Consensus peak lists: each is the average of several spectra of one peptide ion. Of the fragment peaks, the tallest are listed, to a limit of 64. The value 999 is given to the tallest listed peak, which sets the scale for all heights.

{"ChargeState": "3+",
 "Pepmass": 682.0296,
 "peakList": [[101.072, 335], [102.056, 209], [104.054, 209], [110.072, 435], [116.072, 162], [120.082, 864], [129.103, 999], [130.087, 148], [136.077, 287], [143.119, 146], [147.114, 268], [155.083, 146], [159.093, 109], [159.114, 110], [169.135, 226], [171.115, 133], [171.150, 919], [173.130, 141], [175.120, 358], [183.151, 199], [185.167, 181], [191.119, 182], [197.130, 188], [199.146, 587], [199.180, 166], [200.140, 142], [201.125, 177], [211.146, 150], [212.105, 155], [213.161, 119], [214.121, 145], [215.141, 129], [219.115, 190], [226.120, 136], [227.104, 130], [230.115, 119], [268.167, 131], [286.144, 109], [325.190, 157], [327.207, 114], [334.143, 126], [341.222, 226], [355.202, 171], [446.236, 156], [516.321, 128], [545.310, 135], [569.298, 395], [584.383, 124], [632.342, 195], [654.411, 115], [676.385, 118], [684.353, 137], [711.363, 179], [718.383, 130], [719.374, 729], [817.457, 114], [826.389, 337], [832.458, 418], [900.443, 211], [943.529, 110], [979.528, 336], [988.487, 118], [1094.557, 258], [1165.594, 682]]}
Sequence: MGVKISDEQLDQAIANIAK, probability 0.60; anything else, probability 0.40
Matched peaks: imm(Q) (101.072) | imm(E) (102.056) | imm(M) (104.054) | y1-H2O (129.103) | y1-NH3 (130.087) | y1 (147.114) | y2-H2O (200.140) | y2-NH3 (201.125) | y5 (516.321) | y9 (943.529) | b9 (988.487)

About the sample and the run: This sample is of Escherichia coli origin. Acquired with HCD fragmentation.